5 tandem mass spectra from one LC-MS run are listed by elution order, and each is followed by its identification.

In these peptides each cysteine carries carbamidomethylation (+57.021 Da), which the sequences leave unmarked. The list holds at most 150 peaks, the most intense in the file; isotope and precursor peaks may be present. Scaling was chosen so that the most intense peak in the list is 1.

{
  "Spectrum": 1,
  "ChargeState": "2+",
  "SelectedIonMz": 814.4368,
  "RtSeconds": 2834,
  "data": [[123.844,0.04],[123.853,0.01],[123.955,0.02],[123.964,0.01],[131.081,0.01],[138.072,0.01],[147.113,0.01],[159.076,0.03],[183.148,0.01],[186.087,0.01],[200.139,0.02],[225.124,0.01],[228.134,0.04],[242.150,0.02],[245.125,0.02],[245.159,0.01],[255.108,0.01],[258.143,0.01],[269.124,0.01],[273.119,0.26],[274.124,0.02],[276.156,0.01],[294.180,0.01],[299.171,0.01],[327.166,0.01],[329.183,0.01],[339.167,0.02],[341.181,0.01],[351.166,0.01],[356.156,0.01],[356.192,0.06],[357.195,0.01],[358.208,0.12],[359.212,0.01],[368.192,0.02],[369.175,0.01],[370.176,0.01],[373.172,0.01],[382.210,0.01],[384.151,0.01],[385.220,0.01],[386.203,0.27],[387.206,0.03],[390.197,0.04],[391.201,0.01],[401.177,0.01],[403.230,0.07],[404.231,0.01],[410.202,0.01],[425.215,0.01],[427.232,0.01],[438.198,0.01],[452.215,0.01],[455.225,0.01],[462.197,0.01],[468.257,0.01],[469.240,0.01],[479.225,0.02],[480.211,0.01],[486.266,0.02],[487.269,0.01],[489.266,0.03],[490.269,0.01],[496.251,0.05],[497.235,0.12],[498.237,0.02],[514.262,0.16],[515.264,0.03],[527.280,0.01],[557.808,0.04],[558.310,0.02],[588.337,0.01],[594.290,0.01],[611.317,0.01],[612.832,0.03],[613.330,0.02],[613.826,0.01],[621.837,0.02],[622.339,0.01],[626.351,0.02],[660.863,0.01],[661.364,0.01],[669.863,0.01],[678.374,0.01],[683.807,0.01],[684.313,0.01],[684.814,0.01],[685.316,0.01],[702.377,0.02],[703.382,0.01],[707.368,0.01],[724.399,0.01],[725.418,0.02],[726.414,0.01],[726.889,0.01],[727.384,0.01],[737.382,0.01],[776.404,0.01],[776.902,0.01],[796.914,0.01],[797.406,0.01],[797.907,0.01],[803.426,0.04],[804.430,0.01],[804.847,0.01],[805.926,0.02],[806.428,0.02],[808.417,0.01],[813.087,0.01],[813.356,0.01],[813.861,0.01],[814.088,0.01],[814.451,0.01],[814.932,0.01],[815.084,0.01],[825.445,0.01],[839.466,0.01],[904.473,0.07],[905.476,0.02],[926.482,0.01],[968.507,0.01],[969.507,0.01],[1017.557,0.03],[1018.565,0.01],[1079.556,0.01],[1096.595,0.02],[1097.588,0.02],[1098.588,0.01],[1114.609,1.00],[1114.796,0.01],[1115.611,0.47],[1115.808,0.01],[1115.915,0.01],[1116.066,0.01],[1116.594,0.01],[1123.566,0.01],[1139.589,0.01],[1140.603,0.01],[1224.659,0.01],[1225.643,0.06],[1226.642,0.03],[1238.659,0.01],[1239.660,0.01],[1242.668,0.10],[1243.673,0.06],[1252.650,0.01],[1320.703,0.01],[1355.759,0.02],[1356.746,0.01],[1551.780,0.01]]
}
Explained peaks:
m/z 147.113: y1 +K
m/z 276.156: y2 +E
m/z 390.197: y3 +N
m/z 489.266: y4 +V
m/z 588.337: y5 +V
m/z 702.377: y6 +N
m/z 803.426: y7 +T
m/z 904.473: y8 +T
m/z 1017.557: y9 +I
m/z 1114.609: y10 +P
m/z 557.808: y10^2
m/z 1242.668: y11 +Q
m/z 621.837: y11^2
m/z 1355.759: y12 +L
m/z 678.374: y12^2
m/z 159.076: b2 +SA
m/z 273.119: b3 +N
m/z 386.203: b4 +L
m/z 514.262: b5 +Q
m/z 611.317: b6 +P
m/z 724.399: b7 +I
m/z 825.445: b8 +T
m/z 258.143: y2-H2O
m/z 373.172: y3-NH3
m/z 1096.595: y10-H2O
m/z 1097.588: y10-NH3
m/z 1224.659: y11-H2O
m/z 1225.643: y11-NH3
m/z 612.832: y11-H2O^2
m/z 669.863: y12-NH3^2
m/z 726.889: y13-NH3^2
m/z 255.108: b3-H2O
m/z 368.192: b4-H2O
m/z 369.175: b4-NH3
m/z 496.251: b5-H2O
m/z 497.235: b5-NH3
m/z 594.290: b6-NH3
m/z 707.368: b7-NH3
m/z 808.417: b8-NH3
m/z 131.081: a2
m/z 245.125: a3
m/z 358.208: a4
m/z 486.266: a5
m/z 805.926: parent-NH3^2
m/z 186.087: AN internal
m/z 200.139: NL-CO internal
m/z 228.134: NL internal
m/z 242.150: LQ internal
m/z 299.171: ANL internal
m/z 356.192: NLQ internal
m/z 427.232: ANLQ internal
m/z 527.280: PITTN internal
m/z 626.351: PITTNV internal
m/z 274.124: b3 isotope
m/z 357.195: NLQ internal isotope
m/z 359.212: a4 isotope
m/z 370.176: b4-NH3 isotope
m/z 387.206: b4 isotope
m/z 391.201: y3 isotope
m/z 487.269: a5 isotope
m/z 490.269: y4 isotope
m/z 498.237: b5-NH3 isotope
m/z 515.264: b5 isotope
m/z 558.310: y10^2 isotope
m/z 613.330: y11-H2O^2 isotope
m/z 613.826: y11-H2O^2 2nd isotope
m/z 622.339: y11^2 isotope
m/z 703.382: y6 isotope
m/z 727.384: y13-NH3^2 isotope
m/z 804.430: y7 isotope
m/z 806.428: parent-NH3^2 isotope
m/z 905.476: y8 isotope
m/z 1018.565: y9 isotope
m/z 1098.588: y10-NH3 isotope
m/z 1115.611: y10 isotope
m/z 1226.642: y11-NH3 isotope
m/z 1243.673: y11 isotope
Interpretation: SANLQPITTNVVNEK (99%)
Chemical formula: C69H118N20O25
Protein's organism: Schizosaccharomyces pombe

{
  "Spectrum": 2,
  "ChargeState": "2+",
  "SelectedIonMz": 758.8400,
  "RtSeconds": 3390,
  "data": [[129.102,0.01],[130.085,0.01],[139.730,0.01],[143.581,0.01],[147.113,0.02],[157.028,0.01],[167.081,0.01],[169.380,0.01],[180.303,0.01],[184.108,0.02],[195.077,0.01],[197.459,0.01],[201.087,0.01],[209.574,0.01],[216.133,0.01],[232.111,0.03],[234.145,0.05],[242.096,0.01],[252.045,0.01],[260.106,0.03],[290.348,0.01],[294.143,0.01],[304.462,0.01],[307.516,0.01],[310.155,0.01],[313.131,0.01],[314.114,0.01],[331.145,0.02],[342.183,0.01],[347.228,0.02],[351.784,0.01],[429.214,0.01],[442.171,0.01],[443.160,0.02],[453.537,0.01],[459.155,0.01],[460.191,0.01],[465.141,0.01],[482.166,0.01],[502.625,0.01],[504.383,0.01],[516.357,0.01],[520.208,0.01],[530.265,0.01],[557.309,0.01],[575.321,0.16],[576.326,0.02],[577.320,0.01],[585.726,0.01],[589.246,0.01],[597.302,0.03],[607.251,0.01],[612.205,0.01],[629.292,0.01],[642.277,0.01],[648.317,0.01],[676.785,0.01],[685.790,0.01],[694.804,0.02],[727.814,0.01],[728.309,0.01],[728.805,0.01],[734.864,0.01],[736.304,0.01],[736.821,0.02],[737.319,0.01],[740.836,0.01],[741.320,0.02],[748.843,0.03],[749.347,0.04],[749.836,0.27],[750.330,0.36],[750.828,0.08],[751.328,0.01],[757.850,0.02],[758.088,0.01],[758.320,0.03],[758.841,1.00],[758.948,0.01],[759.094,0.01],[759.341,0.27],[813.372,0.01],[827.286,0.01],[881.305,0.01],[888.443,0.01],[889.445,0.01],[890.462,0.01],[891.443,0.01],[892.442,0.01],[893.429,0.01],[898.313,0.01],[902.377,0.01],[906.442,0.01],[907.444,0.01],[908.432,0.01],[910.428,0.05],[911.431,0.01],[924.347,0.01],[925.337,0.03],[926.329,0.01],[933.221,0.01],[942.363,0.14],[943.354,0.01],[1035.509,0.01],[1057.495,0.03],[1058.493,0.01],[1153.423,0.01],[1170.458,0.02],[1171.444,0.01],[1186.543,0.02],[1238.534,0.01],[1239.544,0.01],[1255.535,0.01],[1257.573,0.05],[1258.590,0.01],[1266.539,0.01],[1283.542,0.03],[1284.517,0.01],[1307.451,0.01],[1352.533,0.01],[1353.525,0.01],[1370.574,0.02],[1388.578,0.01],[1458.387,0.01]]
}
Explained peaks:
m/z 147.113: y1 +K
m/z 234.145: y2 +S
m/z 347.228: y3 +L
m/z 575.321: y5 +PM
m/z 813.372: y7 +TD[+21.9819]
m/z 910.428: y8 +P
m/z 1057.495: y9 +F
m/z 1186.543: y10 +E
m/z 1257.573: y11 +A
m/z 629.292: y11^2
m/z 260.106: b2 +QM
m/z 331.145: b3 +A
m/z 460.191: b4 +E
m/z 607.251: b5 +F
m/z 942.363: b8 +PTD[+21.9819]
m/z 1170.458: b10 +PM
m/z 1283.542: b11 +L
m/z 1370.574: b12 +S
m/z 129.102: y1-H2O
m/z 130.085: y1-NH3
m/z 216.133: y2-H2O
m/z 557.309: y5-H2O
m/z 242.096: b2-H2O
m/z 313.131: b3-H2O
m/z 314.114: b3-NH3
m/z 442.171: b4-H2O
m/z 443.160: b4-NH3
m/z 589.246: b5-H2O
m/z 924.347: b8-H2O
m/z 925.337: b8-NH3
m/z 1153.423: b10-NH3
m/z 232.111: a2
m/z 749.836: parent-H2O^2
m/z 750.330: parent-NH3^2
m/z 758.841: parent^2
m/z 201.087: AE internal
m/z 342.183: PML internal
m/z 429.214: PMLS internal
m/z 576.326: y5 isotope
m/z 750.828: parent-NH3^2 isotope
m/z 751.328: parent-NH3^2 2nd isotope
m/z 759.341: parent^2 isotope
m/z 911.431: y8 isotope
m/z 1058.493: y9 isotope
Interpretation: QMAEFPTDPMLSK with a sodium ion in place of a proton (+21.982 Da); the site is not settled (90%)
Protein's organism: Schizosaccharomyces pombe

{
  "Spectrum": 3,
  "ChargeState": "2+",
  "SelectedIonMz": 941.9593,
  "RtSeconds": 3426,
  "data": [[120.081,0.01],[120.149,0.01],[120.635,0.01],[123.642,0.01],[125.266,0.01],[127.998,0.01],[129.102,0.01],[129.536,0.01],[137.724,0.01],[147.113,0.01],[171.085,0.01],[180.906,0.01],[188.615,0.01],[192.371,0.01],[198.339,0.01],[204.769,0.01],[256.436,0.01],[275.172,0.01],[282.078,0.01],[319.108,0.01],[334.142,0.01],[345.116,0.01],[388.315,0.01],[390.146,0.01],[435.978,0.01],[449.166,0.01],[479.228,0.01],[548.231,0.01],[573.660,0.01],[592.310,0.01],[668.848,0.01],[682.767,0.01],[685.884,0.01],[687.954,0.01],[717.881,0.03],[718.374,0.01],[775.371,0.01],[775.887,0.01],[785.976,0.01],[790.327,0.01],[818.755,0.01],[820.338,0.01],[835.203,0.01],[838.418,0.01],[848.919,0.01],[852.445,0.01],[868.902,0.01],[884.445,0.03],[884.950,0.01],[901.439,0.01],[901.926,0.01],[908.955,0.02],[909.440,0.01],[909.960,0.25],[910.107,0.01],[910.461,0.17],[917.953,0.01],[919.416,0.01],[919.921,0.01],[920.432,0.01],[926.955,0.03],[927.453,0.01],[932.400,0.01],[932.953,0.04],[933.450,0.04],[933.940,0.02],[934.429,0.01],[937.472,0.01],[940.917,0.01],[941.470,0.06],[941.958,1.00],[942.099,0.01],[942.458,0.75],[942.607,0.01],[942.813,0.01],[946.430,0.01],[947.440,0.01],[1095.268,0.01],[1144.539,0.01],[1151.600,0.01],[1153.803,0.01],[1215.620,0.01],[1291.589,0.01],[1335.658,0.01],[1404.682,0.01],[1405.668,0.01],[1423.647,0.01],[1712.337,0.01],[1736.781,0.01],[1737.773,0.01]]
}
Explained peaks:
m/z 147.113: y1 +K
m/z 275.172: y3 +GA
m/z 479.228: y5 +GM[+15.9949]
m/z 592.310: y6 +L
m/z 937.472: y9 +PTF
m/z 1335.658: y12 +NQR
m/z 717.881: y13^2 +V
m/z 848.919: y15^2 +FD
m/z 884.445: y16^2 +A
m/z 334.142: b3 +DAF
m/z 449.166: b4 +D
m/z 548.231: b5 +V
m/z 790.327: b7 +NQ
m/z 946.430: b8 +R
m/z 1144.539: b10 +PT
m/z 1291.589: b11 +F
m/z 1404.682: b12 +L
m/z 1736.781: b16
m/z 868.902: b16^2
m/z 129.102: y1-H2O
m/z 920.432: y9-NH3
m/z 852.445: y16-CH4SO^2
m/z 909.960: parent-CH4SO^2
m/z 932.953: parent-H2O^2
m/z 941.958: parent^2
m/z 120.081: immonium F
m/z 884.950: y16^2 isotope
m/z 910.461: parent-CH4SO^2 isotope
m/z 933.450: parent-H2O^2 isotope
m/z 942.458: parent^2 isotope
m/z 947.440: b8 isotope
m/z 1737.773: b16 isotope
Interpretation: DAFDVNQRPTFLGM[+15.9949]GAK (99%)
Chemical formula: C82H127N23O26S
Protein's organism: Schizosaccharomyces pombe

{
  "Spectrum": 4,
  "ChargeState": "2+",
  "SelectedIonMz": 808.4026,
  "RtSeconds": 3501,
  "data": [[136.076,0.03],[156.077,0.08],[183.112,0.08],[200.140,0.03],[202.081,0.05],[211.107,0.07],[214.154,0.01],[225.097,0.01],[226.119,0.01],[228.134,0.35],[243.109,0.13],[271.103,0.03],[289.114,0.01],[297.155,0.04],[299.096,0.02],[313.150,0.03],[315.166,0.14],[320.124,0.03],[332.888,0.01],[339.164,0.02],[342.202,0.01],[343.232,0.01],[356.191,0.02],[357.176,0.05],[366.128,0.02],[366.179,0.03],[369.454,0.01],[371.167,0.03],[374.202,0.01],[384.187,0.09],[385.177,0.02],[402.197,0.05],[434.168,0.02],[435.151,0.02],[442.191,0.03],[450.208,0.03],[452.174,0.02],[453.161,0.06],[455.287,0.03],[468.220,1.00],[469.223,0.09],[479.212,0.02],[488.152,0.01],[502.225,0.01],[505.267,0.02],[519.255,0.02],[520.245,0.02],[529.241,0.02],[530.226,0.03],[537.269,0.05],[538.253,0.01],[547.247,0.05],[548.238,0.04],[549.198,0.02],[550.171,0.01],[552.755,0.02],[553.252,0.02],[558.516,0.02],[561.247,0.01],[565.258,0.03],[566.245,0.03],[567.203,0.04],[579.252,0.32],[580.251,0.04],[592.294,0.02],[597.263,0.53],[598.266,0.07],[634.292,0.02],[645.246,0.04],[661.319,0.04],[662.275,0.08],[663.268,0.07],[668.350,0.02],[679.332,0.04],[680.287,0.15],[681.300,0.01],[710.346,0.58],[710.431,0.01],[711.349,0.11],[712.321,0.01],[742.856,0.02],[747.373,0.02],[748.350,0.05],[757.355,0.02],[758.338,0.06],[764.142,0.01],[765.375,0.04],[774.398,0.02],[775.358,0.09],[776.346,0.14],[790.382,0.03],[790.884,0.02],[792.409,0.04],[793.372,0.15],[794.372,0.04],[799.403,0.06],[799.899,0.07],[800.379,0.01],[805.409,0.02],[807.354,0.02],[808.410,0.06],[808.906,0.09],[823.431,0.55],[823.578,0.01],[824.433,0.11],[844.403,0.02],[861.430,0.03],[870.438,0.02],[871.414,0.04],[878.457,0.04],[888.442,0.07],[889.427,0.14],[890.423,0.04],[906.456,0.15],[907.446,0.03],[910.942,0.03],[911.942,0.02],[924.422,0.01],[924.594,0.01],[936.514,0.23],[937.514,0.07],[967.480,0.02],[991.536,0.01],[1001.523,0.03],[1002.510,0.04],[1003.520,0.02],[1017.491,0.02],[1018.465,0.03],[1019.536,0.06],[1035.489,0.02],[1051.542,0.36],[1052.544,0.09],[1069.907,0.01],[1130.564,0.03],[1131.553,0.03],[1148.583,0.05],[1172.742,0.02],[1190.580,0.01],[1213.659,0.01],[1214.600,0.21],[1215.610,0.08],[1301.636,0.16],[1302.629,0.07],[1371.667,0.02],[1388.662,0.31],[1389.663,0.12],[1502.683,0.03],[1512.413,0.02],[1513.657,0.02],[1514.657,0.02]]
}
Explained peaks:
m/z 156.077: y1 +H
m/z 243.109: y2 +S
m/z 371.167: y3 +Q
m/z 468.220: y4 +P
m/z 597.263: y5 +E
m/z 710.346: y6 +I
m/z 823.431: y7 +L
m/z 936.514: y8 +L
m/z 1051.542: y9 +D
m/z 1214.600: y10 +Y
m/z 1301.636: y11 +S
m/z 1388.662: y12 +S
m/z 228.134: b2 +LN
m/z 315.166: b3 +S
m/z 402.197: b4 +S
m/z 565.258: b5 +Y
m/z 680.287: b6 +D
m/z 793.372: b7 +L
m/z 906.456: b8 +L
m/z 1019.536: b9 +I
m/z 1148.583: b10 +E
m/z 225.097: y2-H2O
m/z 450.208: y4-H2O
m/z 579.252: y5-H2O
m/z 742.856: y13-H2O^2
m/z 211.107: b2-NH3
m/z 297.155: b3-H2O
m/z 384.187: b4-H2O
m/z 547.247: b5-H2O
m/z 548.238: b5-NH3
m/z 662.275: b6-H2O
m/z 663.268: b6-NH3
m/z 775.358: b7-H2O
m/z 776.346: b7-NH3
m/z 888.442: b8-H2O
m/z 889.427: b8-NH3
m/z 1001.523: b9-H2O
m/z 1002.510: b9-NH3
m/z 1130.564: b10-H2O
m/z 1131.553: b10-NH3
m/z 200.140: a2
m/z 374.202: a4
m/z 537.269: a5
m/z 765.375: a7
m/z 878.457: a8
m/z 799.403: parent-H2O^2
m/z 202.081: NS internal
m/z 226.119: PQ internal
m/z 271.103: NSS-H2O internal
m/z 289.114: NSS internal
m/z 313.150: PQS internal
m/z 342.202: DLL internal
m/z 366.128: SYD internal
m/z 442.191: EPQS internal
m/z 452.174: NSSY internal
m/z 453.161: SSYD internal
m/z 455.287: DLLI internal
m/z 479.212: SYDL internal
m/z 505.267: YDLL internal
m/z 136.076: immonium Y
m/z 469.223: y4 isotope
m/z 580.251: y5-H2O isotope
m/z 598.266: y5 isotope
m/z 711.349: y6 isotope
m/z 794.372: b7 isotope
m/z 799.899: parent-H2O^2 isotope
m/z 824.433: y7 isotope
m/z 890.423: b8-NH3 isotope
m/z 937.514: y8 isotope
m/z 1003.520: b9-NH3 isotope
m/z 1052.544: y9 isotope
m/z 1215.610: y10 isotope
m/z 1302.629: y11 isotope
m/z 1389.663: y12 isotope
Interpretation: LNSSYDLLIEPQSH (99%)
Chemical formula: C71H110N18O25
Protein's organism: Schizosaccharomyces pombe

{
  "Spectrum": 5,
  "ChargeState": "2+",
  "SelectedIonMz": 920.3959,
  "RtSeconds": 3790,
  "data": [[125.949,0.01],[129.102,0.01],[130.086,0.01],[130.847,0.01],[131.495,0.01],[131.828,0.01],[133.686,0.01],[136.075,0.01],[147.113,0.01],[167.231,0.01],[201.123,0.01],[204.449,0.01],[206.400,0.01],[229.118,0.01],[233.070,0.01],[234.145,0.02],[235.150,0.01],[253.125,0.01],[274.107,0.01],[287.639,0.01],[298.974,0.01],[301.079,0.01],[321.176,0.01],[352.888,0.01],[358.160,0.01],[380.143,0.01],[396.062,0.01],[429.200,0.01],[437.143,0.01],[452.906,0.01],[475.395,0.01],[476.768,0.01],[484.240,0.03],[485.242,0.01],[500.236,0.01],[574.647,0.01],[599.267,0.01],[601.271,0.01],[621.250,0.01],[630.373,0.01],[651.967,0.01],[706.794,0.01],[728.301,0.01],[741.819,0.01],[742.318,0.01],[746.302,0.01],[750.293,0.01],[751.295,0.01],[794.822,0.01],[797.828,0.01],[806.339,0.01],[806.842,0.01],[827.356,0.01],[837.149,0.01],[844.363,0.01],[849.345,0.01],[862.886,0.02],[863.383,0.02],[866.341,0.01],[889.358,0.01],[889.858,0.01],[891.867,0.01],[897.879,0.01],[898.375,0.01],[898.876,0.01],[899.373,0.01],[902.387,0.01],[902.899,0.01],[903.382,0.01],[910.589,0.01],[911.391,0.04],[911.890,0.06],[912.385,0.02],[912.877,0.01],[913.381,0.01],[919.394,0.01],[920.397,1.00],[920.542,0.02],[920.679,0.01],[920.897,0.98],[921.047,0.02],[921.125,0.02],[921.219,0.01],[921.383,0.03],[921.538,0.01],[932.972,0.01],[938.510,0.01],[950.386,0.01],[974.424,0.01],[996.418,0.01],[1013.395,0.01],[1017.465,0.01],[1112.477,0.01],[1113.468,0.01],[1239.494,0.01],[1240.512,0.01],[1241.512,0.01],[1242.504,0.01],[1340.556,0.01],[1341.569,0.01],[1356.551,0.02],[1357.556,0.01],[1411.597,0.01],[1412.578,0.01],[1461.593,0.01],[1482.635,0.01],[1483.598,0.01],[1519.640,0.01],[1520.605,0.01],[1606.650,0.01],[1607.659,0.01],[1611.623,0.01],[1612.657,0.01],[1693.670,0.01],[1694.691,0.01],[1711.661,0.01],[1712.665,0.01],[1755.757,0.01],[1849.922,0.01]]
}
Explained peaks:
m/z 147.113: y1 +K
m/z 234.145: y2 +S
m/z 321.176: y3 +S
m/z 484.240: y4 +Y
m/z 599.267: y5 +D
m/z 750.293: y6 +E[+21.9819]
m/z 849.345: y7 +V
m/z 996.418: y8 +F
m/z 1239.494: y10 +NE
m/z 1340.556: y11 +T
m/z 1411.597: y12 +A
m/z 1482.635: y13 +A
m/z 741.819: y13^2
m/z 806.339: y14^2 +E
m/z 862.886: y15^2 +L
m/z 229.118: b2 +DL
m/z 358.160: b3 +E
m/z 429.200: b4 +A
m/z 500.236: b5 +A
m/z 601.271: b6 +T
m/z 844.363: b8 +NE
m/z 1241.512: b11 +FVE[+21.9819]
m/z 1356.551: b12 +D
m/z 1519.640: b13 +Y
m/z 1606.650: b14 +S
m/z 1693.670: b15 +S
m/z 129.102: y1-H2O
m/z 130.086: y1-NH3
m/z 797.828: y14-NH3^2
m/z 974.424: b9-NH3
m/z 201.123: a2
m/z 911.391: parent-H2O^2
m/z 911.890: parent-NH3^2
m/z 920.397: parent^2
m/z 136.075: immonium Y
m/z 235.150: y2 isotope
m/z 485.242: y4 isotope
m/z 742.318: y13^2 isotope
m/z 751.295: y6 isotope
m/z 806.842: y14^2 isotope
m/z 863.383: y15^2 isotope
m/z 912.385: parent-NH3^2 isotope
m/z 920.897: parent^2 isotope
m/z 1341.569: y11 isotope
m/z 1357.556: b12 isotope
m/z 1607.659: b14 isotope
Interpretation: DLEAATNEFVEDYSSK, carrying a sodium ion in place of a proton (+21.982 Da) at an undetermined site (90%)
Protein's organism: Schizosaccharomyces pombe

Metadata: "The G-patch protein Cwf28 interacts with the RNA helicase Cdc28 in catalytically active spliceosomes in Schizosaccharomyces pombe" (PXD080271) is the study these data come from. The sample was taken from Schizosaccharomyces pombe. Sample conditions: strain: h- cwf28-TAP::KanMX4; genotype: Cwf28 C-terminally TAP-tagged; material: tandem affinity purification eluate from cells; treatment: bait: Cwf28-TAP; medium: YE + 5S, 32 °C; extract: tandem affinity purification, tryptic digest. Enzyme: trypsin. The spectra come from LTQ Orbitrap Elite, and fragmentation was by HCD.